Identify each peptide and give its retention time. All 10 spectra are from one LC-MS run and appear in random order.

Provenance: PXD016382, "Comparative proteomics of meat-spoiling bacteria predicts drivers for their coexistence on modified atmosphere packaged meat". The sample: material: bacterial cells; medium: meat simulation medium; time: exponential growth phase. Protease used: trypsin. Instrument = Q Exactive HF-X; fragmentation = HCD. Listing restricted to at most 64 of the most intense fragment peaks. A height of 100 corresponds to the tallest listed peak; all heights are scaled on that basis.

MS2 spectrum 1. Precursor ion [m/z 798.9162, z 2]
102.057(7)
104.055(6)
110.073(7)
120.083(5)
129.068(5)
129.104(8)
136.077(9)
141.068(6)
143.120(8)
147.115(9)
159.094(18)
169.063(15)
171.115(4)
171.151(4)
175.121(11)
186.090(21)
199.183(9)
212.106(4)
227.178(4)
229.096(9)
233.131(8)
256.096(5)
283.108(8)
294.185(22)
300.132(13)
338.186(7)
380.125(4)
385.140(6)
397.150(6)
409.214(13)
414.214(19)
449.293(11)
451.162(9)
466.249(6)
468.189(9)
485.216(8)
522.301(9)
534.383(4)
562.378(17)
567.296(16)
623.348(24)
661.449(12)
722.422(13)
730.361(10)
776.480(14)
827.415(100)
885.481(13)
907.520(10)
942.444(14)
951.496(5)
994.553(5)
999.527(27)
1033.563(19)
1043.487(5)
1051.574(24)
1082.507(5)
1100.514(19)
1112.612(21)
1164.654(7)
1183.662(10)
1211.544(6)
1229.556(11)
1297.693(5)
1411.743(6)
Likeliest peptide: GQNNALNYVTLDFK
Match probability: 99%
Competing matches: -
Ions assigned: 999.527 -> y8 | 623.348 -> y5 | 294.185 -> y2 | 186.090 -> b2 | 1112.612 -> y9 | 169.063 -> b2-NH3 | 409.214 -> y3 | 885.481 -> y7 | 722.422 -> y6 | 300.132 -> b3 | 468.189 -> b5-NH3 | 147.115 -> y1 | 522.301 -> y4 | 136.077 -> Imm-Y | 485.216 -> b5 | 129.104 -> y1-H2O | 283.108 -> b3-NH3 | 1411.743 -> y12 | 397.150 -> b4-NH3 | 1297.693 -> y11 | 120.083 -> Imm-F
Probably mixed in: VVLHLVDMSGIEGTDPYTQYR (3+), giving 175.121 -> y1 | 338.186 -> y2 | 449.293 -> b4 | 466.249 -> y3 | 562.378 -> b5 | 567.296 -> y4 | 661.449 -> b6 | 730.361 -> y5 | 776.480 -> b7 | 827.415 -> y6 | 907.520 -> b8 | 942.444 -> y7 | 994.553 -> b9 | 1043.487 -> y8 | 1051.574 -> b10 | 1100.514 -> y9 | 1164.654 -> b11 | 1229.556 -> y10
tR = 54.8 min

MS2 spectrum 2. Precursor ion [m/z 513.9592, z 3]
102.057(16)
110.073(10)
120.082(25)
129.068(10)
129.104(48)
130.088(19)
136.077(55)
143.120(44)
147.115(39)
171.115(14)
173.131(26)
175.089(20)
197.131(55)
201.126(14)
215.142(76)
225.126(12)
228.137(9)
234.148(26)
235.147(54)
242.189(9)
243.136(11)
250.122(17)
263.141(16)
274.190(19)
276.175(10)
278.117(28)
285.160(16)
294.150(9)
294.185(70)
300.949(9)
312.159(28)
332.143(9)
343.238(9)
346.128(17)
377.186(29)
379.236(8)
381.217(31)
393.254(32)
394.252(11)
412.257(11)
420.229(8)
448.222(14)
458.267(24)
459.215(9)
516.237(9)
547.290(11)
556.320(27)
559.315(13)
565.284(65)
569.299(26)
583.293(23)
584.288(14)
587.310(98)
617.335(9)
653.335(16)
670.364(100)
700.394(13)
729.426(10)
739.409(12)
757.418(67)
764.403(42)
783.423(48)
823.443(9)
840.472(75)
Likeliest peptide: KLTDELGINYVFK
Match probability: 99%
Competing matches: -
Ions assigned: 670.364 -> y5 | 587.310 -> b5 | 215.142 -> internal LT | 840.472 -> y7 | 294.185 -> y2 | 757.418 -> b7 | 136.077 -> Imm-Y | 197.131 -> y3 2+ | 235.147 -> internal YV-CO | 129.104 -> y1-H2O | 143.120 -> internal LG-CO | 147.115 -> y1 | 393.254 -> y3 | 377.186 -> internal NYV | 278.117 -> internal NY | 556.320 -> y4 | 569.299 -> b5-H2O | 120.082 -> Imm-F | 458.267 -> b4 | 130.088 -> y1-NH3 | 250.122 -> internal NY-CO | 346.128 -> internal TDE | 102.057 -> Imm-E | 285.160 -> internal GIN | 653.335 -> y5-NH3 | 263.141 -> internal YV | 171.115 -> internal LG | 448.222 -> internal GINY | 559.315 -> a5 | 700.394 -> b6 | 225.126 -> internal EL-H2O | 739.409 -> b7-H2O | 243.136 -> internal EL | 729.426 -> a7 | 276.175 -> y2-H2O | 823.443 -> y7-NH3 | 343.238 -> b3 | 459.215 -> internal LTDE | 242.189 -> b2 | 228.137 -> internal IN
tR = 54.0 min

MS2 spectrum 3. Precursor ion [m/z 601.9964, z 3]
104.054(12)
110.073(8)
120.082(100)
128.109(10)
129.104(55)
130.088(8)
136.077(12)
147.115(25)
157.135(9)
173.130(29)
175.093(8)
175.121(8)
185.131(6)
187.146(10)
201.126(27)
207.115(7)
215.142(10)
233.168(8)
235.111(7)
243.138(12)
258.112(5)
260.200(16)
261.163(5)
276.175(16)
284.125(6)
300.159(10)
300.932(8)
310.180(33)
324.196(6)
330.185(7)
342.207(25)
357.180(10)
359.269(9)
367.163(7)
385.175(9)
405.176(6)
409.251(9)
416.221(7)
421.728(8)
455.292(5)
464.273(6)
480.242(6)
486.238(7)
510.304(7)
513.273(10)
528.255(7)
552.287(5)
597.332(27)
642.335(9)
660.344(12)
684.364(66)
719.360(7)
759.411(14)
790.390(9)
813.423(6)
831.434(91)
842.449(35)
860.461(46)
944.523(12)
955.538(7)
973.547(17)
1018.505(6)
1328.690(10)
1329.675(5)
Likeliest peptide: VTFKPDATIFSSTVYK
Match probability: 99%
Competing matches: -
Ions assigned: 120.082 -> Imm-F | 831.434 -> y7 | 684.364 -> y6 | 129.104 -> y1-H2O | 860.461 -> b8 | 842.449 -> b8-H2O | 310.180 -> y2 | 173.130 -> a2 | 201.126 -> b2 | 597.332 -> y5 | 147.115 -> y1 | 973.547 -> b9 | 276.175 -> internal FK | 759.411 -> b7 | 136.077 -> Imm-Y | 944.523 -> y8 | 1328.690 -> y12 | 187.146 -> internal TI-CO | 215.142 -> internal TI | 409.251 -> y3 | 385.175 -> internal PDAT | 233.168 -> internal IF-CO | 130.088 -> y1-NH3 | 421.728 -> b8-H2O 2+ | 235.111 -> internal FS | 207.115 -> internal FS-CO | 416.221 -> y7 2+ | 330.185 -> b3-H2O | 510.304 -> y4 | 955.538 -> b9-H2O | 284.125 -> internal PDA | 813.423 -> y7-H2O | 261.163 -> internal IF
tR = 51.1 min

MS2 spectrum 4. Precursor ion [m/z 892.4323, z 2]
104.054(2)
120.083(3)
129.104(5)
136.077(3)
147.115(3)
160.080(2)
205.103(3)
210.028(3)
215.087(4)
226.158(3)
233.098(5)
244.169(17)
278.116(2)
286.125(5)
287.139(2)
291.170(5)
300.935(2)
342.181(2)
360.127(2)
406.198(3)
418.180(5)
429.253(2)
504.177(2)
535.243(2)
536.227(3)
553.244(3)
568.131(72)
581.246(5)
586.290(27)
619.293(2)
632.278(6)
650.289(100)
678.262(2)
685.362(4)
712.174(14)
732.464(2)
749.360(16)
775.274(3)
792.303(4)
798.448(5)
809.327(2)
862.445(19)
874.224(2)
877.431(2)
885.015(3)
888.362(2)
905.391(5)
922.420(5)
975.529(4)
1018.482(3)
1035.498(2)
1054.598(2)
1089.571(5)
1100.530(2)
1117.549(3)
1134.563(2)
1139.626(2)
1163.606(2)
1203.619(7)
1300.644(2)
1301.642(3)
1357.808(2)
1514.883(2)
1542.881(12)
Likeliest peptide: MTANYNNILVPM(+15.99)DGSK
Match probability: 99%
Competing matches: -
Ions assigned: 650.289 -> y6 | 586.290 -> y6-CH4SO | 862.445 -> y8 | 749.360 -> y7 | 1203.619 -> y11 | 632.278 -> y6-H2O | 905.391 -> b8-NH3 | 129.104 -> y1-H2O | 233.098 -> b2 | 1089.571 -> y10 | 581.246 -> b5 | 286.125 -> b3-H2O | 922.420 -> b8 | 418.180 -> b4 | 291.170 -> y3 | 798.448 -> y8-CH4SO | 975.529 -> y9 | 685.362 -> y7-CH4SO | 792.303 -> b7-NH3 | 215.087 -> b2-H2O | 205.103 -> a2 | 147.115 -> y1 | 406.198 -> y4 | 1117.549 -> b10-NH3 | 1018.482 -> b9-NH3 | 136.077 -> Imm-Y | 104.054 -> Imm-M | 1139.626 -> y11-CH4SO | 278.116 -> internal NY | 287.139 -> internal TAN | 809.327 -> b7 | 342.181 -> internal NNI | 1035.498 -> b9 | 678.262 -> b6-NH3 | 360.127 -> internal PM(+15.99)D
tR = 45.9 min

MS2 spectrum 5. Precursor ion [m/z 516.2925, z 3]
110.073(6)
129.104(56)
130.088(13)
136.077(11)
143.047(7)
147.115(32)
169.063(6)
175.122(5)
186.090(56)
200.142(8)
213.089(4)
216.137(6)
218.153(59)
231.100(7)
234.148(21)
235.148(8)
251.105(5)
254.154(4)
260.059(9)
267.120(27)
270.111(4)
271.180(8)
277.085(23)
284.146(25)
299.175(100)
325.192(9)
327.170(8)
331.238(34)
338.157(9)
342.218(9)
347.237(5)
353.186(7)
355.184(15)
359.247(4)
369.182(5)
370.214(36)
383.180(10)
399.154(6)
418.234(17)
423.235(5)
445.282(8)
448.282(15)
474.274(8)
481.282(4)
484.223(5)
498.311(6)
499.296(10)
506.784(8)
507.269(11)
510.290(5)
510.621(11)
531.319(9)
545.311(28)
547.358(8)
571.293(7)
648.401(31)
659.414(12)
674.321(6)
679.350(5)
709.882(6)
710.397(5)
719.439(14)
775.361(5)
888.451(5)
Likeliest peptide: KGQTSGDTIKLPSSK
Match probability: 99%
Competing matches: -
Ions assigned: 129.104 -> y1-H2O | 147.115 -> y1 | 234.148 -> y2 | 418.234 -> y4 | 130.088 -> y1-NH3 | 659.414 -> y6 | 510.621 -> prec-NH3 3+ | 531.319 -> y5 | 674.321 -> b7 | 709.882 -> y14 2+ | 216.137 -> y2-H2O | 775.361 -> b8 | 510.290 -> prec-H2O 3+ | 888.451 -> b9
tR = 30.5 min

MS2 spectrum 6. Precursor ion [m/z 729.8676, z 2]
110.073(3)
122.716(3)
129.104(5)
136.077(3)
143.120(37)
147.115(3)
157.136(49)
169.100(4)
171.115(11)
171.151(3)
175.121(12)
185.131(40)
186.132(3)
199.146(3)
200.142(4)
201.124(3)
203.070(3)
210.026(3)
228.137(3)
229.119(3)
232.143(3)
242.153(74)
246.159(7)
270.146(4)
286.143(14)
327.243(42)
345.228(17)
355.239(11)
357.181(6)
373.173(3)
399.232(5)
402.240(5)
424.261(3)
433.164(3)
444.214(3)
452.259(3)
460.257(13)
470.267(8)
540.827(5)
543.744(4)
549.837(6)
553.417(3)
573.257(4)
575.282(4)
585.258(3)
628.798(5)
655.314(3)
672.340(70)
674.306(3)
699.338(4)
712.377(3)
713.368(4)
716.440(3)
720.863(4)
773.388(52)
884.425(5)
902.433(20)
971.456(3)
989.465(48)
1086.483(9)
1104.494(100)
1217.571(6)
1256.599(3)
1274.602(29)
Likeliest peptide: ALGIDSETPDDVAR
Match probability: 99%
Competing matches: -
Ions assigned: 1104.494 -> y10 | 242.153 -> b3 | 672.340 -> y6 | 773.388 -> y7 | 157.136 -> a2 | 989.465 -> y9 | 327.243 -> a4 | 185.131 -> b2 | 143.120 -> internal LG-CO | 1274.602 -> y12 | 902.433 -> y8 | 345.228 -> y3 | 286.143 -> internal GID | 460.257 -> y4 | 175.121 -> y1 | 171.115 -> internal LG | 355.239 -> b4 | 1086.483 -> y10-H2O | 470.267 -> b5 | 246.159 -> y2 | 1217.571 -> y11 | 628.798 -> y12-H2O 2+ | 884.425 -> y8-H2O | 399.232 -> internal LGID | 720.863 -> prec-H2O 2+ | 543.744 -> y10-H2O 2+ | 575.282 -> y5 | 971.456 -> y9-H2O | 433.164 -> internal DSET | 229.119 -> internal ID | 203.070 -> internal DS | 655.314 -> y6-NH3 | 1256.599 -> y12-H2O | 452.259 -> b5-H2O
tR = 41.5 min

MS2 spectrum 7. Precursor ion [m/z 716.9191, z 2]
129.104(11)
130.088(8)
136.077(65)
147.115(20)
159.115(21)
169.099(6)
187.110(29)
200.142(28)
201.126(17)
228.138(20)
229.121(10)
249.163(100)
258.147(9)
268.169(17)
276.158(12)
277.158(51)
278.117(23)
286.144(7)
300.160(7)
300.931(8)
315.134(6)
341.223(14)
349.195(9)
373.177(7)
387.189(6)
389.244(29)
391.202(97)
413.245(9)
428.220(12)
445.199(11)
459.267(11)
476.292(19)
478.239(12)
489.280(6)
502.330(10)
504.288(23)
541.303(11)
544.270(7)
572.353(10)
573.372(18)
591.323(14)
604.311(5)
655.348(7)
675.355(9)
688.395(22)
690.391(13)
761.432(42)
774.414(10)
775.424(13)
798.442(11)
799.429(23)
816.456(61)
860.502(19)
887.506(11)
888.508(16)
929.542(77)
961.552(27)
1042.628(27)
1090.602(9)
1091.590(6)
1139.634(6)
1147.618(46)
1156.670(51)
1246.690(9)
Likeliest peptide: LYNLIQDAILEK
Match probability: 90%
Competing matches: -
Ions assigned: 249.163 -> a2 | 391.202 -> b3 | 929.542 -> y8 | 136.077 -> Imm-Y | 816.456 -> y7 | 1156.670 -> y10 | 277.158 -> b2 | 389.244 -> y3 | 200.142 -> internal NL-CO | 1042.628 -> y9 | 278.117 -> internal YN | 504.288 -> b4 | 799.429 -> y7-NH3 | 688.395 -> y6 | 147.115 -> y1 | 228.138 -> internal NL | 476.292 -> a4 | 573.372 -> y5 | 341.223 -> internal NLI | 428.220 -> internal IQDA | 276.158 -> y2 | 129.104 -> y1-H2O | 798.442 -> y7-H2O | 502.330 -> y4 | 258.147 -> y2-H2O | 413.245 -> internal DAIL | 130.088 -> y1-NH3 | 300.160 -> internal DAI | 1139.634 -> y10-NH3 | 315.134 -> internal QDA
Probably mixed in: DITDVIVADVGASR (2+), giving 229.121 -> b2 | 445.199 -> b4 | 489.280 -> y5 | 544.270 -> b5 | 604.311 -> y6 | 675.355 -> y7 | 774.414 -> y8 | 887.506 -> y9
tR = 58.5 min

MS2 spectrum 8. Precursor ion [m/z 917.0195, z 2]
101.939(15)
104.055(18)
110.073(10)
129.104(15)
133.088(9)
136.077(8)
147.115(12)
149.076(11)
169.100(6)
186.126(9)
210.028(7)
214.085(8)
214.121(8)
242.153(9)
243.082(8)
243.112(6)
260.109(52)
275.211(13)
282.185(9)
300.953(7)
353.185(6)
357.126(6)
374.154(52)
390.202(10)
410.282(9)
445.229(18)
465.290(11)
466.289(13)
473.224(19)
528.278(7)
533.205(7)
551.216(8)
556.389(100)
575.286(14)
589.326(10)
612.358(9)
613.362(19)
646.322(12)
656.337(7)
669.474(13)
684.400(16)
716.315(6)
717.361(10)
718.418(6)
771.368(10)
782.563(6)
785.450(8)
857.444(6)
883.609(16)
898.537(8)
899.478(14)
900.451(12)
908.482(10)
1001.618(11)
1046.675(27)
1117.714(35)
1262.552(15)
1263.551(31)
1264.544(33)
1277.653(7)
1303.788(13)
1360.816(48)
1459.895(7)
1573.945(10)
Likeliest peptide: MQNVGWAYTLIPAIKK
Match probability: 99%
Competing matches: -
Ions assigned: 556.389 -> y5 | 374.154 -> b3 | 260.109 -> b2 | 1360.816 -> y12 | 1117.714 -> y10 | 1046.675 -> y9 | 473.224 -> b4 | 104.055 -> Imm-M | 445.229 -> a4 | 883.609 -> y8 | 129.104 -> y1-H2O | 1303.788 -> y11 | 275.211 -> y2 | 669.474 -> y6 | 147.115 -> y1 | 186.126 -> internal NV-CO | 410.282 -> internal PAIK | 282.185 -> internal IPA | 136.077 -> Imm-Y | 243.082 -> b2-NH3 | 214.121 -> internal NV | 1277.653 -> b11 | 1459.895 -> y13 | 169.100 -> internal PA | 782.563 -> y7 | 243.112 -> internal QN | 357.126 -> b3-NH3
tR = 56.6 min

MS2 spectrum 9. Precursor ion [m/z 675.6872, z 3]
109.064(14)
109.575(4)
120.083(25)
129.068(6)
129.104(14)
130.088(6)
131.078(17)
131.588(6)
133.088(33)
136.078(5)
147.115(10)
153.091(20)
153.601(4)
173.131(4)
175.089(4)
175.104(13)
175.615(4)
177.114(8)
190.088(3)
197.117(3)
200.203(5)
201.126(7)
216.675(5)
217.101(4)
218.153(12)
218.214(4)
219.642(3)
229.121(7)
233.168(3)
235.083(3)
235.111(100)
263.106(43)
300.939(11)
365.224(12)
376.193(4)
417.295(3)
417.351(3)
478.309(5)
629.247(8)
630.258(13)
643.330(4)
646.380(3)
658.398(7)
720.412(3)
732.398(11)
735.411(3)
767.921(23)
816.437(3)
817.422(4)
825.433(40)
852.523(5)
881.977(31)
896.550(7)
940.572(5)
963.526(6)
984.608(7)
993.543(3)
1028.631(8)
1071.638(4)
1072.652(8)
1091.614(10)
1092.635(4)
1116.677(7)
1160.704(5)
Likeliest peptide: DFLDAGDSIKDIQEIFAK
Match probability: 99%
Competing matches: -
Ions assigned: 235.111 -> a2 | 263.106 -> b2 | 825.433 -> y15 2+ | 881.977 -> y16 2+ | 120.083 -> Imm-F | 767.921 -> y14 2+ | 129.104 -> y1-H2O | 365.224 -> y3 | 218.153 -> y2 | 732.398 -> y13 2+ | 1091.614 -> y9 | 147.115 -> y1 | 201.126 -> y2-NH3 | 229.121 -> internal LD | 963.526 -> y8 | 129.068 -> internal AG | 130.088 -> y1-NH3 | 478.309 -> y4 | 376.193 -> b3 | 646.380 -> y11 2+ | 735.411 -> y6
tR = 65.0 min

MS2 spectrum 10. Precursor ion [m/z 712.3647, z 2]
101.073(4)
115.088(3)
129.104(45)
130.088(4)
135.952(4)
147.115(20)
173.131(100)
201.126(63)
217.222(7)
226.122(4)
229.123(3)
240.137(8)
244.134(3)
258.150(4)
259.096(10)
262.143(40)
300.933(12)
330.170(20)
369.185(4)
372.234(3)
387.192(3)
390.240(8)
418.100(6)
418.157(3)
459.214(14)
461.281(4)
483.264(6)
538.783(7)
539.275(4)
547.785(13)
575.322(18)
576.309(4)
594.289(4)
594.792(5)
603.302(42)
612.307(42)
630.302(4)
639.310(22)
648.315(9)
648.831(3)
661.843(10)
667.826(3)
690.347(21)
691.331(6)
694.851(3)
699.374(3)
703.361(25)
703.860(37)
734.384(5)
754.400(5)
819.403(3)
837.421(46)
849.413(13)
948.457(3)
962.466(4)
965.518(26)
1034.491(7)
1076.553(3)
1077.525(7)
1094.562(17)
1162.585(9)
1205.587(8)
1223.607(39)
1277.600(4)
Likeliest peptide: TVEEKFDNAKDK
Match probability: 99%
Competing matches: -
Ions assigned: 173.131 -> a2 | 201.126 -> b2 | 837.421 -> y7 | 129.104 -> y1-H2O | 603.302 -> y10-H2O 2+ | 612.307 -> y10 2+ | 262.143 -> y2 | 1223.607 -> y10 | 703.860 -> prec-H2O 2+ isotope | 965.518 -> y8 | 703.361 -> prec-H2O 2+ | 639.310 -> b11 2+ | 690.347 -> y6 | 147.115 -> y1 | 330.170 -> b3 | 575.322 -> y5 | 1094.562 -> y9 | 459.214 -> b4 | 849.413 -> b7 | 547.785 -> y9 2+ | 259.096 -> internal EE | 661.843 -> y11 2+ | 1162.585 -> b10 | 240.137 -> internal EK-H2O | 390.240 -> y3 | 1205.587 -> y10-H2O | 538.783 -> y9-H2O 2+ | 1034.491 -> b9 | 483.264 -> y8 2+ | 734.384 -> b6 | 258.150 -> internal EK | 461.281 -> y4 | 130.088 -> y1-NH3 | 539.275 -> y9-NH3 2+ | 630.302 -> b11-H2O 2+ | 819.403 -> y7-H2O | 229.123 -> internal VE | 244.134 -> y2-H2O | 387.192 -> internal EEK | 1076.553 -> y9-H2O | 372.234 -> y3-H2O
tR = 24.8 min